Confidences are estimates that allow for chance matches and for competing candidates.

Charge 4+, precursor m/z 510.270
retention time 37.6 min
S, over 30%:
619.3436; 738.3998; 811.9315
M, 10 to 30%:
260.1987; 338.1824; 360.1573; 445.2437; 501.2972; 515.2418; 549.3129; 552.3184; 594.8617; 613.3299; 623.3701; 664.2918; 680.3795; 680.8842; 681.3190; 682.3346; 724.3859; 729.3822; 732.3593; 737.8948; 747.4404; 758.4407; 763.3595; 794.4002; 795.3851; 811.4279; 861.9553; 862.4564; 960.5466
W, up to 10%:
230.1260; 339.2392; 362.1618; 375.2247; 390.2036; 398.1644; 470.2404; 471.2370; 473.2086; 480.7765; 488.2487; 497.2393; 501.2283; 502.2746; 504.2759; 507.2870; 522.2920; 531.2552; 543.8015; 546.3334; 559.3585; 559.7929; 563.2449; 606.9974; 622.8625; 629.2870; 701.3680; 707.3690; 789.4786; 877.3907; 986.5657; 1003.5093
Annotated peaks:
y2 260.1987
y3 375.2247
y4 522.2920
y5 619.3436
y6 747.4404
y8 960.5466
y8++ 480.7765
y11++ 622.8625
y12++ 680.3795
y13++ 737.8948
y14++ 811.4279
y15++ 861.9553
y4-H2O 504.2759
y13-NH3++ 729.3822
b10-NH3++ 531.2552
b13-H2O++ 701.3680
int. KPFD 488.2487
y12++ iso1 680.8842
y13++ iso1 738.3998
y15++ iso1 862.4564
Interpretation: MALTFDDGKVNVKPFDIK (99%)
Mods: none
Monoisotopic mass: 2037.0605 Da
Matched intensity: 45%
Bonds covered: 11 of 17
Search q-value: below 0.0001
Observed mass: 2037.051 Da
Order not shown by the fragments: M1-L3, G8-V10, N11-V12, I17-K18

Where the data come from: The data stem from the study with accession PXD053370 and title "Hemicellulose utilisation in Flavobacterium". Biological source: Flavobacterium sp. F52. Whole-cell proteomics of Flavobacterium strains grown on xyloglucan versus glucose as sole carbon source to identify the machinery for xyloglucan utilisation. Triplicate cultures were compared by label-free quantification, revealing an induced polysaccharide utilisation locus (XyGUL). Experimental condition: strain: DSM2064 (UW101); material: whole cells; medium: minimal A medium with xyloglucan. Proteins were cut into peptides with trypsin. Instrument | Orbitrap Fusion.